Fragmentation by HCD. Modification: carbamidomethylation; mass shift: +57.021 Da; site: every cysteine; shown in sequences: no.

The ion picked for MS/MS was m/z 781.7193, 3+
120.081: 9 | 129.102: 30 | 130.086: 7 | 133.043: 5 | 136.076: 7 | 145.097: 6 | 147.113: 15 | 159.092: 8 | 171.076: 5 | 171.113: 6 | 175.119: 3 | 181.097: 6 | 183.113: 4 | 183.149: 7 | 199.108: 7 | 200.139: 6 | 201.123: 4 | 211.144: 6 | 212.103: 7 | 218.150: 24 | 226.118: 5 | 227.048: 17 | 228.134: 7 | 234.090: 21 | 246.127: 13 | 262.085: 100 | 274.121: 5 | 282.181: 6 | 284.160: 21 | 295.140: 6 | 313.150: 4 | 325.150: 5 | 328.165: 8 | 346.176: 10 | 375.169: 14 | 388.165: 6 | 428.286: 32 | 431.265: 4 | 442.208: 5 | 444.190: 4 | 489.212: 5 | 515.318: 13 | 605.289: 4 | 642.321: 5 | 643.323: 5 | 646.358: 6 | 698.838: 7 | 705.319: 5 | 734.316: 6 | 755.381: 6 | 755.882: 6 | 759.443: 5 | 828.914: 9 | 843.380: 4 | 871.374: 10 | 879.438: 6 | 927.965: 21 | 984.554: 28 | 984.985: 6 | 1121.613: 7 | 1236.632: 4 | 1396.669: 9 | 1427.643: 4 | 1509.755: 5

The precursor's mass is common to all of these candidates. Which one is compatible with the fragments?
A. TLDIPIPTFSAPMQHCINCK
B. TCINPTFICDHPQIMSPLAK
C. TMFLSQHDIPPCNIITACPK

The answer is B, TCINPTFICDHPQIMSPLAK.

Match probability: 99%
Annotation: 147.113 y1, 218.150 y2, 428.286 y4, 515.318 y5, 646.358 y6, 759.443 y7, 984.554 y9, 1121.613 y10, 1236.632 y11, 1396.669 y12, 698.838 y12²⁺, 1509.755 y13, 755.381 y13²⁺, 828.914 y14²⁺, 879.438 y15²⁺, 927.965 y16²⁺, 984.985 y17²⁺, 262.085 b2, 375.169 b3, 489.212 b4, 129.102 y1-H2O, 130.086 y1-NH3, 200.139 y2-H2O, 201.123 y2-NH3, 234.090 a2, 171.113 int(PT-CO), 181.097 int(PT-H2O), 183.149 int(PL-CO), 199.108 int(PT), 211.144 int(PL), 212.103 int(NP), 226.118 int(PQ), 228.134 int(IN), 246.127 int(CI-CO), 274.121 int(CI), 282.181 int(PLA), 295.140 int(NPT-H2O), 313.150 int(NPT), 328.165 int(PTF-H2O), 346.176 int(PTF), 388.165 int(CIN), 734.316 int(PTFICD), 120.081 immonium F, 133.043 immonium C(cam), 755.882 y13²⁺ 13C